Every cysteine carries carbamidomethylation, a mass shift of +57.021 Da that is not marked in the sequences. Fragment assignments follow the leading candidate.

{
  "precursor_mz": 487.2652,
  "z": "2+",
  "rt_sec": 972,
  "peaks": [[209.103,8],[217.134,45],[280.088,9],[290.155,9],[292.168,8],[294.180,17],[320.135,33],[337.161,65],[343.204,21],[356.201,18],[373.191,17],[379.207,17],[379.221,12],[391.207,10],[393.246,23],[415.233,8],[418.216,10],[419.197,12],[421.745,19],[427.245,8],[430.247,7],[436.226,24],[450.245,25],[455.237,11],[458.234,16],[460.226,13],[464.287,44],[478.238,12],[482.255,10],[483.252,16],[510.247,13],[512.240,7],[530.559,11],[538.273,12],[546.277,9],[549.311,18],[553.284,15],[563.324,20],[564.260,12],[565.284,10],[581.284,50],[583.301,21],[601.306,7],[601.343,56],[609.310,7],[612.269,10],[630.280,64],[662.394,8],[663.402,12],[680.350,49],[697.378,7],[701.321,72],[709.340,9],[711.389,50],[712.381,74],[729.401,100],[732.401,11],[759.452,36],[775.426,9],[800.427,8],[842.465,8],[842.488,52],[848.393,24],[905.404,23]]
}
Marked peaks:
a(2) 217.134
y(2) 294.180
int. QHA 337.161
b(3) 373.191
int. IQH 379.207
y(3) 393.246
y(7)++ 421.745
int. QHAV 436.226
int. IQHA 450.245
int. HAVF 455.237
y(4) 464.287
a(4) 482.255
b(4) 510.247
b(5)-NH3 564.260
b(5) 581.284
y(5) 601.343
b(6) 680.350
y(6)-NH3 712.381
y(6) 729.401
y(7) 842.488
Putative peptide: MIQHAVFK 99%
Modifications: none
Calculated monoisotopic mass: 972.5215 Da
Precursor mass error: -5.8 ppm
Matched intensity: 50%
Backbone bonds with an ion: 6 of 7
Neutral mass: 972.516 Da
Residues the ladder does not order: F7-K8

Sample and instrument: Sample organism: Homo sapiens. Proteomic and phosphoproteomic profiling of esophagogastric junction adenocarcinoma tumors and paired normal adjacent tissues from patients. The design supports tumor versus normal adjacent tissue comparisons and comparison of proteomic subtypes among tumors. Sample details: material: esophagogastric junction tissue. Digestion: trypsin. The mass spectrometer used for acquisition was autoflex.